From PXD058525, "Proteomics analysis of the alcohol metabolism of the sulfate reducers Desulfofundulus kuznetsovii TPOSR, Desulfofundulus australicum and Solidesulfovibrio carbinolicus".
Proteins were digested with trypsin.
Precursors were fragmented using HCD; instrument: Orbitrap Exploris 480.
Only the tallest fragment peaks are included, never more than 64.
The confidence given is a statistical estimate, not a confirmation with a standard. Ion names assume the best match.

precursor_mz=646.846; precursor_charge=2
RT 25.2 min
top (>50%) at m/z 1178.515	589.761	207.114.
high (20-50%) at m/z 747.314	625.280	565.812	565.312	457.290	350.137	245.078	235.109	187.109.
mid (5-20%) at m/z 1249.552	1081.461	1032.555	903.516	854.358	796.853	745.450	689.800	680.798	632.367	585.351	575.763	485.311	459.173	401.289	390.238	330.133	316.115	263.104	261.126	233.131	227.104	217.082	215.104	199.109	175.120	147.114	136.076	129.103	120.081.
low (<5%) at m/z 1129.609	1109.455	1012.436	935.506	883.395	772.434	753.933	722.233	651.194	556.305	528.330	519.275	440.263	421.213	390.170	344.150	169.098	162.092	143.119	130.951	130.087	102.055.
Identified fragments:
  147.114 y1
  390.238 y4
  519.275 y5
  632.367 y6
  745.450 y7
  903.516 y9
  1032.555 y10
  1129.609 y11
  565.312 y11(2+)
  261.126 b2
  390.170 b3
  129.103 y1-H2O
  130.087 y1-NH3
  556.305 y11-H2O(2+)
  233.131 a2
  102.055 immonium E
  136.076 immonium Y
  565.812 y11(2+) M+1
Plausible peptides: {"YPEGTILEGSVK": "confident"}
PTMs: none
Elemental formula: C58H93N13O20
Explained intensity: 20%
Bond coverage: 8 of 11
Source protein: Small ribosomal subunit protein bS1 (C3Y92_01540, A0A4P6HG13)
Residues: 377-388
Neutral mass: 1291.677 Da
Residues whose order the peaks leave open: G4-T5, G9-V11